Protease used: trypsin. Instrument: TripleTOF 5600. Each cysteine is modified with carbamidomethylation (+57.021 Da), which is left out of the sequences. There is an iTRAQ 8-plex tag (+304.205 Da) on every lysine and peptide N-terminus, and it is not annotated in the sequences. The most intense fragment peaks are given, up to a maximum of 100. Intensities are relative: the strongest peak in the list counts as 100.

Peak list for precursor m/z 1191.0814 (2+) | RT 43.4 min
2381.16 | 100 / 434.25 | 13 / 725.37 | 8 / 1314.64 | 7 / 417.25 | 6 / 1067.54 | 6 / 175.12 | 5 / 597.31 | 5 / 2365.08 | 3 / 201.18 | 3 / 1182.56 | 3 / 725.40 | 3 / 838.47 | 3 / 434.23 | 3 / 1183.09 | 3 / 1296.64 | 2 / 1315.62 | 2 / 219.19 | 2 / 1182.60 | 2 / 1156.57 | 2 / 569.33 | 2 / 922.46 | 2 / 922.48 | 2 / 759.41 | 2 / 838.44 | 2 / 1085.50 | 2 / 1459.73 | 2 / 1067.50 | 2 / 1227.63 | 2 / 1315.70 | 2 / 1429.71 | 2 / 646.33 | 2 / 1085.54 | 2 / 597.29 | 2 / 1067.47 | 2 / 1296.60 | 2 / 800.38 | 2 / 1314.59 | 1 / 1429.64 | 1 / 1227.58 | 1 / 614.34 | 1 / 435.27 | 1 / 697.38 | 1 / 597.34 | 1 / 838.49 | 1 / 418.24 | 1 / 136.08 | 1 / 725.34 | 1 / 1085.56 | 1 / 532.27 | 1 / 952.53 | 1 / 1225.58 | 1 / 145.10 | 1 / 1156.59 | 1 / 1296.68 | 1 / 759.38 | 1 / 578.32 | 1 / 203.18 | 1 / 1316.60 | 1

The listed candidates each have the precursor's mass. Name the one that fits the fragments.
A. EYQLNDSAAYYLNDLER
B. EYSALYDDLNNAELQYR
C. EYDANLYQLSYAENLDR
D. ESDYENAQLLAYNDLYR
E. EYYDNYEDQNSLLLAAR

Selected: A, EYQLNDSAAYYLNDLER.

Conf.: 99%
Annotation: y1 +R = 175.12 | y3 +LE = 417.25 | y4 +D = 532.27 | y6 +LN = 759.41 | y7 +Y = 922.46 | y8 +Y = 1085.54 | y9 +A = 1156.57 | y10 +A = 1227.58 | y11 +S = 1314.64 | y12 +D = 1429.64 | b1 +E = 434.25 | b2 +Y = 597.31 | b3 +Q = 725.37 | b4 +L = 838.47 | b6 +ND = 1067.54 | b8 +SA = 1225.58 | b9 +A = 1296.64 | b10 +Y = 1459.73 | y8-H2O = 1067.50 | y11-H2O = 1296.60 | a2 = 569.33 | a3 = 697.38 | p-NH3++ = 1182.56 | p = 2381.16 | Imm-Y = 136.08